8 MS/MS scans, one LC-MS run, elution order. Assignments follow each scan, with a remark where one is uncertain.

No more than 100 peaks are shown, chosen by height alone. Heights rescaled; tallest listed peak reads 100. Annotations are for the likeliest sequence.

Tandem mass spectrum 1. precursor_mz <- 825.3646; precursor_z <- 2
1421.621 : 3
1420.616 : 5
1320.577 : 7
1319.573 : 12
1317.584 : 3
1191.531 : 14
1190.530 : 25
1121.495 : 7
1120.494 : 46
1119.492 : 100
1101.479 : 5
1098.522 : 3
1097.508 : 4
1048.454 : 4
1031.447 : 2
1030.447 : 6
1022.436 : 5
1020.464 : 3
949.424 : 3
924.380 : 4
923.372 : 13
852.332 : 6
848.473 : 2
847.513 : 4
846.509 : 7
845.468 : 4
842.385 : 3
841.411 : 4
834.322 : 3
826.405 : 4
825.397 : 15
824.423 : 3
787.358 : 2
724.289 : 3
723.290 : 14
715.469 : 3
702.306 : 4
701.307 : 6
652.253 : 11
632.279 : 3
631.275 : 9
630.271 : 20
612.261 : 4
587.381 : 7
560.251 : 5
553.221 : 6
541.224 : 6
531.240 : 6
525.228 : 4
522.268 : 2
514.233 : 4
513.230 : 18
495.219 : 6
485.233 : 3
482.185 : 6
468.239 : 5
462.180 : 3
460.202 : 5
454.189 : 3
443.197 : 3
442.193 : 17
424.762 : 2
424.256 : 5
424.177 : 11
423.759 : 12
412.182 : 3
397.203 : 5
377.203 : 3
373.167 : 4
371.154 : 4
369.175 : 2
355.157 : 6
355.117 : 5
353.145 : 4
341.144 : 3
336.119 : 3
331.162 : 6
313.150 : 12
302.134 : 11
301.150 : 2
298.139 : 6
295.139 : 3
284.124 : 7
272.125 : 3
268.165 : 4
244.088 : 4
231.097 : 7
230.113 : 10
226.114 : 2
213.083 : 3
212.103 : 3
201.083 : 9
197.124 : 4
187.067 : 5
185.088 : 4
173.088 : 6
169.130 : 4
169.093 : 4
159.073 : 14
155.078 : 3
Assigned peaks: 462.180 y5, 630.271 y7, 701.307 y8, 852.332 y9, 923.372 y10, 1022.436 y11, 1119.492 y12, 1190.530 y13, 1319.573 y14, 1420.616 y15, 230.113 b3, 331.162 b4, 460.202 b5, 531.240 b6, 949.424 b10, 1020.464 b11, 1317.584 b14, 612.261 y7-H2O, 834.322 y9-H2O, 1101.479 y12-H2O, 212.103 b3-H2O, 313.150 b4-H2O, 442.193 b5-H2O, 513.230 b6-H2O, 231.097 internal TE, 268.165 internal APV, 284.124 internal ATE-H2O, 298.139 internal EAP, 302.134 internal ATE, 369.175 internal APAE, 412.182 internal PAEGG, 541.224 internal PAEGGE, 443.197 b5-H2O isotope, 514.233 b6-H2O isotope, 631.275 y7 isotope, 632.279 y7 2nd isotope, 702.306 y8 isotope, 924.380 y10 isotope, 1120.494 y12 isotope, 1121.495 y12 2nd isotope, 1191.531 y13 isotope, 1320.577 y14 isotope, 1421.621 y15 isotope
Top candidate: SAATEAPVAEAPAEGGEA and a sodium ion in place of a proton (+21.982 Da), position not fixed by the fragments
Chance of being right: 90%

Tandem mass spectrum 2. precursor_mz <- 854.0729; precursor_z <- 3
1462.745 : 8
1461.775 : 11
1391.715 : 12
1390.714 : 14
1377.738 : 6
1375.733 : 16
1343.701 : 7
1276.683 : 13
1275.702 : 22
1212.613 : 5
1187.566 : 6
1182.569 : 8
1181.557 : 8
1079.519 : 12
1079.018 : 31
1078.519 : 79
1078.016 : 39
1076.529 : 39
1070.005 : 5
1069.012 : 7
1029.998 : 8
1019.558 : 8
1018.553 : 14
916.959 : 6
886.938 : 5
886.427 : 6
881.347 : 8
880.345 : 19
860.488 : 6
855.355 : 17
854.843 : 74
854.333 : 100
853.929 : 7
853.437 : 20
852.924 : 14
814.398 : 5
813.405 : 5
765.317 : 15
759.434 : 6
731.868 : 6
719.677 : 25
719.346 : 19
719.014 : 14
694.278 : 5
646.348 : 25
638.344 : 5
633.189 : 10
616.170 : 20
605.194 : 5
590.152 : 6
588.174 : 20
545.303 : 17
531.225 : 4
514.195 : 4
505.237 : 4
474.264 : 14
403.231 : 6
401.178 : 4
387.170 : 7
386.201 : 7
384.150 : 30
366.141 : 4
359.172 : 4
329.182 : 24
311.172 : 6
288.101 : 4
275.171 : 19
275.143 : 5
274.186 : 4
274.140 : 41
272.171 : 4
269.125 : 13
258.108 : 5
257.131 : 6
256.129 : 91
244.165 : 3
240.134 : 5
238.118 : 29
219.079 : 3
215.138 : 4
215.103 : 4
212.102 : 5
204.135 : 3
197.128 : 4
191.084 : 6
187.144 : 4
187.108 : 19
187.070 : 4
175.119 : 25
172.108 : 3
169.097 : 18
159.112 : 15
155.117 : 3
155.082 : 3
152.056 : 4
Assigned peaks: 204.135 y2, 275.171 y3, 403.231 y4, 474.264 y5, 545.303 y6, 646.348 y7, 759.434 y8, 860.488 y9, 1018.553 y11, 1275.702 y13, 638.344 y13^2+, 1390.714 y14, 1078.016 y21^2+, 187.108 b2, 274.140 b3, 386.201 y4-NH3, 1069.012 y21-H2O^2+, 169.097 b2-H2O, 256.129 b3-H2O, 387.170 b4-H2O, 159.112 a2, 155.082 internal PG, 187.070 internal AN[Deamidated], 187.144 internal TI-CO, 191.084 internal SM-CO, 197.128 internal TI-H2O, 215.138 internal TI, 219.079 internal SM, 269.125 internal PGN, 384.150 internal PGND, 694.278 internal PGNDFY, 257.131 b3-H2O isotope, 275.143 b3 isotope, 1019.558 y11 isotope, 1078.519 y21^2+ isotope, 1079.018 y21^2+ 2nd isotope, 1079.519 y21^2+ 3rd isotope, 1391.715 y14 isotope
Top candidate: VSSMPGNDFYAN[Deamidated]EKSATITAAQAGK with an M+1 precursor
Chance of being right: 90%

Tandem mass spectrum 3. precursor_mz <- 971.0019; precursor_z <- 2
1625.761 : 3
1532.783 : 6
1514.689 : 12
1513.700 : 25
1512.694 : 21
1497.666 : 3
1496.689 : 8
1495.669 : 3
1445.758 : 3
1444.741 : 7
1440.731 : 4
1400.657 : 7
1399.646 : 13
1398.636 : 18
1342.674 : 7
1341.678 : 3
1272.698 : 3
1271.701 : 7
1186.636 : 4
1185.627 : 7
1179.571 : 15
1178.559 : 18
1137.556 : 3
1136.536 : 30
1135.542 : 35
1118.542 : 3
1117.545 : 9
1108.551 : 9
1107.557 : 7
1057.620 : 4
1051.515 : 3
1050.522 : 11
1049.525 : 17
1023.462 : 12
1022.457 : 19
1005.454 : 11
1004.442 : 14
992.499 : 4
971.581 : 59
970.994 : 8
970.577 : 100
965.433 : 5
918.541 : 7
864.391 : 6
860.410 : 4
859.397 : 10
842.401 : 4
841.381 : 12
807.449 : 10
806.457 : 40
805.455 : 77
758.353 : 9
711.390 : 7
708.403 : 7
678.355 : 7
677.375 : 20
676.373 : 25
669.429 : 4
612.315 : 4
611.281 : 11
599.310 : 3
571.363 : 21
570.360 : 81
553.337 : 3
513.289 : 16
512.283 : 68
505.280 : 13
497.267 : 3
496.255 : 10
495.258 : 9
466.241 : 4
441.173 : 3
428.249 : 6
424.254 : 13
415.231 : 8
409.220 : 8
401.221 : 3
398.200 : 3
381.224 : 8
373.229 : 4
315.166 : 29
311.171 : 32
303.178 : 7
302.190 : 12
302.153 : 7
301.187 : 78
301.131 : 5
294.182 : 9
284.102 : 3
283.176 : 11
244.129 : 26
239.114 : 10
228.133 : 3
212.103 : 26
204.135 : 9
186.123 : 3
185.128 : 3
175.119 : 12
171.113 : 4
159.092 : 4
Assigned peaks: 204.135 y2, 301.187 y3, 415.231 y4, 512.283 y5, 708.403 y7, 805.455 y8, 918.541 y9, 1444.741 y13, 171.113 b2, 409.220 b4, 496.255 b5, 611.281 b6, 758.353 b7, 859.397 b8, 1022.457 b9, 1135.542 b10, 186.123 y2-H2O, 283.176 y3-H2O, 398.200 y4-NH3, 495.258 y5-NH3, 841.381 b8-H2O, 1004.442 b9-H2O, 381.224 a4, 294.182 internal PPV, 311.171 internal VPN, 441.173 internal THSD, 505.280 internal PPVPN, 302.190 y3 isotope, 513.289 y5 isotope, 806.457 y8 isotope, 1005.454 b9-H2O isotope, 1023.462 b9 isotope, 1136.536 b10 isotope
Top candidate: AVTHSDFTYLPPVPNPGK with an M+1 precursor
Chance of being right: 99%

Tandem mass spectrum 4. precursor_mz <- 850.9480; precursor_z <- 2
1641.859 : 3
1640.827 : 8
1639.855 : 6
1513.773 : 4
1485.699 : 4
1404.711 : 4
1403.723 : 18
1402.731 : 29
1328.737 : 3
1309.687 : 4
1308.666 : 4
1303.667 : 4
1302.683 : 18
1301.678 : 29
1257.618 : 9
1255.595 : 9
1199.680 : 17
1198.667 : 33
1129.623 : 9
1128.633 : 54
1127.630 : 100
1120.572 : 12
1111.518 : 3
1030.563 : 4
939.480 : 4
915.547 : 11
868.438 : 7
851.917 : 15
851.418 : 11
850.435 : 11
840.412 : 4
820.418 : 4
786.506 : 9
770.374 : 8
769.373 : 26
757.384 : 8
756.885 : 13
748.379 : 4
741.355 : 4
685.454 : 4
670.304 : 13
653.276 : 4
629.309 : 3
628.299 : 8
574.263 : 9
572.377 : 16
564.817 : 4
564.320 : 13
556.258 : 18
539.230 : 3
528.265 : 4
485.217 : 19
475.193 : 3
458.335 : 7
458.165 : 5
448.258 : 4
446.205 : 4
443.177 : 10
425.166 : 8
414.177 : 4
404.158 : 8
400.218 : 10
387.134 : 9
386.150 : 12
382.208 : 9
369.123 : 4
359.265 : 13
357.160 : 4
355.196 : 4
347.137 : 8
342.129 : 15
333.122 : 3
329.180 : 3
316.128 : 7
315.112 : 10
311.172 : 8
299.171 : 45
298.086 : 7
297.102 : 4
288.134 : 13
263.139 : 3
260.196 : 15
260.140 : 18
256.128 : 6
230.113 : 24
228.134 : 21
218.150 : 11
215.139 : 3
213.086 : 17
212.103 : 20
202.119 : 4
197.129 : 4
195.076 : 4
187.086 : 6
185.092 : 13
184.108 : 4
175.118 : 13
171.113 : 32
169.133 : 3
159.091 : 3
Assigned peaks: 260.196 y2, 359.265 y3, 458.335 y4, 572.377 y5, 685.454 y6, 786.506 y7, 915.547 y8, 1030.563 y9, 1127.630 y10, 564.320 y10^2+, 1198.667 y11, 1301.678 y12, 1402.731 y13, 171.113 b2, 299.171 b3, 400.218 b4, 574.263 b6, 1513.773 y14-NH3, 756.885 y14-H2O^2+, 382.208 b4-H2O, 485.217 b5-H2O, 556.258 b6-H2O, 1111.518 b11-H2O, 185.092 internal PD-CO, 197.129 internal TL-H2O, 202.119 internal QT-CO, 212.103 internal QT-H2O, 213.086 internal PD, 215.139 internal TL, 228.134 internal VQ, 230.113 internal QT, 311.172 internal VQT-H2O, 315.112 internal QTC-H2O, 329.180 internal VQT, 333.122 internal QTC, 342.129 internal PDE, 387.134 internal CAPD, 404.158 internal QTCA, 443.177 internal PDET, 670.304 internal PDETLN, 564.817 y10^2+ isotope, 757.384 y14-H2O^2+ isotope, 1128.633 y10 isotope, 1199.680 y11 isotope, 1302.683 y12 isotope, 1403.723 y13 isotope
Top candidate: AVQTCAPDETLNVVLK
Chance of being right: 99%

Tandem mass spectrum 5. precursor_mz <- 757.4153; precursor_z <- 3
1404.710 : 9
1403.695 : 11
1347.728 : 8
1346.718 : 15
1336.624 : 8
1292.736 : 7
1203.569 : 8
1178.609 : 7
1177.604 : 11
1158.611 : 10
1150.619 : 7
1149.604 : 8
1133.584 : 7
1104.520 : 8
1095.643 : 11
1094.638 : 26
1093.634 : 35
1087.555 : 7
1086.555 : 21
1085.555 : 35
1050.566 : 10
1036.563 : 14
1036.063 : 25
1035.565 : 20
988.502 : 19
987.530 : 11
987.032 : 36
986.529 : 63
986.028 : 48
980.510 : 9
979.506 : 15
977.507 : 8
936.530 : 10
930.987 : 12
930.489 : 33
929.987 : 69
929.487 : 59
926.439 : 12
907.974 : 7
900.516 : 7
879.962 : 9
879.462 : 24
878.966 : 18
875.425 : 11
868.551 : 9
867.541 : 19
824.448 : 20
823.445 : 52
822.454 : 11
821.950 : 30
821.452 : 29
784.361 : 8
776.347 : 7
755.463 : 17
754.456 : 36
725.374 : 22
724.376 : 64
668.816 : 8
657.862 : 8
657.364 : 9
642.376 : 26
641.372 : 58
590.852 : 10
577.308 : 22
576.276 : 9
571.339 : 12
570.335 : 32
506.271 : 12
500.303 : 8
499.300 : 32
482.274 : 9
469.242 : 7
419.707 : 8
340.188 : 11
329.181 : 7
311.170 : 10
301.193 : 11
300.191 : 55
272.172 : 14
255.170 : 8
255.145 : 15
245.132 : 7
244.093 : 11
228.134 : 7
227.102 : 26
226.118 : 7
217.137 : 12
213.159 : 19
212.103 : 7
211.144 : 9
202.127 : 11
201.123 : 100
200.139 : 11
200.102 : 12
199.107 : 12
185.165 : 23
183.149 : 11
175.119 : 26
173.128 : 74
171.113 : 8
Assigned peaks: nothing assigned
Top candidate: not identified

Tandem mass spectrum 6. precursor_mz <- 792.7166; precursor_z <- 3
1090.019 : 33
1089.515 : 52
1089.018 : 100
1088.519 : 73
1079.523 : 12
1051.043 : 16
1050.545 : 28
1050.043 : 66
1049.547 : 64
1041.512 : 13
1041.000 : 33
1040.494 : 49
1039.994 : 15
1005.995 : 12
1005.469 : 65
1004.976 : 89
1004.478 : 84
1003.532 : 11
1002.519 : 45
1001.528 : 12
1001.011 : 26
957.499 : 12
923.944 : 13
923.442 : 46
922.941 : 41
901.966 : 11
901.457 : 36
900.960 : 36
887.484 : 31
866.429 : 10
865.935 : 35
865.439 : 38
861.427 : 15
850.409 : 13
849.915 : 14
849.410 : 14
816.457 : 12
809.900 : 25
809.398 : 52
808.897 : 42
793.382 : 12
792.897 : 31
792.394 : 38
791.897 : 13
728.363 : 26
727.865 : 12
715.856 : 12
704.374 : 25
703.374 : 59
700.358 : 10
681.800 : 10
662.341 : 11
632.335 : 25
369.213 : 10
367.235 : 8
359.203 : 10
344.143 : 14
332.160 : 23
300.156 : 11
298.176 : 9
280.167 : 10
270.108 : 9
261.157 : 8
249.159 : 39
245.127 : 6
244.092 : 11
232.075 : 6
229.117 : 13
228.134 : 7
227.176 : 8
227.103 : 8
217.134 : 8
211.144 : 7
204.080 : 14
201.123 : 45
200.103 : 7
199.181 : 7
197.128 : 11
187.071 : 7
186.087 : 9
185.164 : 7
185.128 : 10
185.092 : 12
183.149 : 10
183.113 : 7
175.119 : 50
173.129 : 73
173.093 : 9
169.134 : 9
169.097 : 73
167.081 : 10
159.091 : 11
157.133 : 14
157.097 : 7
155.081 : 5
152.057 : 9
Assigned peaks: 175.119 y1, 632.335 y5, 703.374 y6, 816.457 y7, 1002.519 y9, 849.410 y15^2+, 922.941 y16^2+, 1004.478 y17^2+, 1039.994 y18^2+, 1088.519 y19^2+, 201.123 b2, 298.176 b3, 369.213 b4, 1079.523 y19-H2O^2+, 183.113 b2-H2O, 280.167 b3-H2O, 173.129 a2, 157.133 internal AL-CO, 169.097 internal PA, 169.134 internal VP-CO, 185.128 internal AL, 187.071 internal DA, 197.128 internal VP, 200.103 internal AQ, 300.156 internal DAL, 332.160 internal PAY, 704.374 y6 isotope, 849.915 y15^2+ isotope, 923.442 y16^2+ isotope, 923.944 y16^2+ 2nd isotope, 1003.532 y9 isotope, 1004.976 y17^2+ isotope, 1005.469 y17^2+ 2nd isotope, 1089.018 y19^2+ isotope, 1089.515 y19^2+ 2nd isotope, 1090.019 y19^2+ 3rd isotope
Top candidate: TVPAYFDQPAYVDALAQSIER, carrying a sodium ion in place of a proton (+21.982 Da) at an undetermined site
Chance of being right: 90%

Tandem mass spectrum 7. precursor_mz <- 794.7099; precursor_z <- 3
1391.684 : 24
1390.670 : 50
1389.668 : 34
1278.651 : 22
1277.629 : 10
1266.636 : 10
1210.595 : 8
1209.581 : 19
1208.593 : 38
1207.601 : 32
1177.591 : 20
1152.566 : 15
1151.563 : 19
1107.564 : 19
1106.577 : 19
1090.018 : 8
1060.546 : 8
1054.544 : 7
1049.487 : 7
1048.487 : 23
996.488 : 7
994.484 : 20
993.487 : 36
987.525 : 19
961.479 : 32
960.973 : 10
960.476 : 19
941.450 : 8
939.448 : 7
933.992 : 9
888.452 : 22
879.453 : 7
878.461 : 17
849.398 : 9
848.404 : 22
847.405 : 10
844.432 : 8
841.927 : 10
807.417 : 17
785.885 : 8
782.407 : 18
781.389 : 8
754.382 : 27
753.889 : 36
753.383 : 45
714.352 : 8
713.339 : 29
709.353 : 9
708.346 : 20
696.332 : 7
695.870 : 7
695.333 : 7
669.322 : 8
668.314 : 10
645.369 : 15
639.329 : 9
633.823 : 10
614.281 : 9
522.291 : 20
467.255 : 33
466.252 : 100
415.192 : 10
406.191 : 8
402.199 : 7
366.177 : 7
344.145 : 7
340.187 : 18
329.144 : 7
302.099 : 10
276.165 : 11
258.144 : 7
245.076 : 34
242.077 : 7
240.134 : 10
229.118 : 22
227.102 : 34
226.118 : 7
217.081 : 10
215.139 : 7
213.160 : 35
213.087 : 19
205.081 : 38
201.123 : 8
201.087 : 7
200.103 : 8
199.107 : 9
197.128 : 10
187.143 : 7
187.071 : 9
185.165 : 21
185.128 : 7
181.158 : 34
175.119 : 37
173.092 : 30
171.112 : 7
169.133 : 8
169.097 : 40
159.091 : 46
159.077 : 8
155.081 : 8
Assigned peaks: 205.081 y2, 169.097 b2, 240.134 b3, 639.329 b13^2+, 695.870 b14^2+, 753.383 b15^2+, 960.476 b18^2+, 187.071 y2-H2O, 159.091 imm W, 753.889 b15^2+ isotope, 960.973 b18^2+ isotope
Top candidate: APAPDLDADRAAILDWLDEGAAD with an M+1 precursor
Chance of being right: 90%

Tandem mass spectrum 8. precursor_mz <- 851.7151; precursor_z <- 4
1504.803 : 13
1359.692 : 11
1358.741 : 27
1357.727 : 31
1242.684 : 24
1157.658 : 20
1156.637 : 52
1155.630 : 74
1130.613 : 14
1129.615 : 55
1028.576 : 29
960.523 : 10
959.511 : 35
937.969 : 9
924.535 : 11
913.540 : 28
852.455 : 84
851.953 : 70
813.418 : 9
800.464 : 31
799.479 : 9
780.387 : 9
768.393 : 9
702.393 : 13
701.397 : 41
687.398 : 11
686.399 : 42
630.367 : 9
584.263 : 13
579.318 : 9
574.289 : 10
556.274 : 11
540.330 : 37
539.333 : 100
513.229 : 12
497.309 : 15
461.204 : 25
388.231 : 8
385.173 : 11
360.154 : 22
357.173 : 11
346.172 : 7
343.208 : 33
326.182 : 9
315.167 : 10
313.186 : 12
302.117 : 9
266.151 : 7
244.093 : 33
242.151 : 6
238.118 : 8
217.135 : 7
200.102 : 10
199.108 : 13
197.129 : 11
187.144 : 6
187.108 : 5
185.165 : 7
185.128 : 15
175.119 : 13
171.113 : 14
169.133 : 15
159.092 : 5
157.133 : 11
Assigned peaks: 175.119 y1, 343.208 y3, 539.333 y5, 686.399 y6, 799.479 y7, 959.511 y8, 1155.630 y10, 185.128 b2, 497.309 b5, 924.535 b9, 326.182 y3-NH3, 157.133 a2, 242.151 internal GLA, 244.093 internal GAD, 313.186 internal LAQ, 385.173 internal PSAE, 513.229 internal PSAEQ, 584.263 internal PSAEQA, 159.092 imm W, 687.398 y6 isotope, 960.523 y8 isotope, 1156.637 y10 isotope
Top candidate: ALAQLWGLAAPSAEQALTLGADVPVC[Carbamidomethyl]LFPVPAR with an M+1 precursor
Chance of being right: 90%

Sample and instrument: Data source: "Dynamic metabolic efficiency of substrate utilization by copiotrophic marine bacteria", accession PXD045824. The study covers Alteromonas macleodii and Ruegeria pomeroyi DSS-3. Recorded for this sample: strain: DSS-3; material: cells; medium: acetate. Digestion of the proteins employed trypsin. Note that the instrument was Orbitrap Fusion.